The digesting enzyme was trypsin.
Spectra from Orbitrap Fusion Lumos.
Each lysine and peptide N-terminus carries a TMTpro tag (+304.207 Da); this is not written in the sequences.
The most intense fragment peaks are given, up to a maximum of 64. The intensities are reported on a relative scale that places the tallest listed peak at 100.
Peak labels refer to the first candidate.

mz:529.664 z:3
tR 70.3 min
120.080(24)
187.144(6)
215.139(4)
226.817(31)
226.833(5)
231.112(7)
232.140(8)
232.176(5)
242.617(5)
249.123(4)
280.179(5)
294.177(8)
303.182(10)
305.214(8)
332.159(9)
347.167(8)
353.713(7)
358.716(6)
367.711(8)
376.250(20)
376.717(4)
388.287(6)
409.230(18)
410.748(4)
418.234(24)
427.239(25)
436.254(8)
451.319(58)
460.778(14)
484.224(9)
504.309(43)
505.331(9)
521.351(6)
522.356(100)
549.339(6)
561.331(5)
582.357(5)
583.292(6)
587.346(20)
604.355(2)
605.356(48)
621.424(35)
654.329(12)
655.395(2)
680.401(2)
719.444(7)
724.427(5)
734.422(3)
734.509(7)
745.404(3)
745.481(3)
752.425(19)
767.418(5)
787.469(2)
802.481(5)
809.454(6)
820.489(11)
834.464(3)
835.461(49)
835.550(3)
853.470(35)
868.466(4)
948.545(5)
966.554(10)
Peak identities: 522.356: y2, 451.319: y1, 835.461: b5-H2O, 605.356: b3, 504.309: b2, 853.470: b5, 621.424: y3, 120.080: immonium F, 376.250: b1, 587.346: b3-H2O, 752.425: b4, 966.554: b6, 505.331: y2-NH3, 305.214: cleaved tag, 231.112: internal TF-H2O, 734.509: y4, 187.144: internal TL-CO, 724.427: a4, 948.545: b6-H2O, 249.123: internal TF, 215.139: internal TL, 835.550: y5
Peptide call: AQTFTLVAK
Conf.: very high
PTMs: only the fixed ones; Calculated monoisotopic mass: 1585.9689 Da; Cleavages seen: 8 of 8; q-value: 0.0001; Measured neutral mass: 1585.970 Da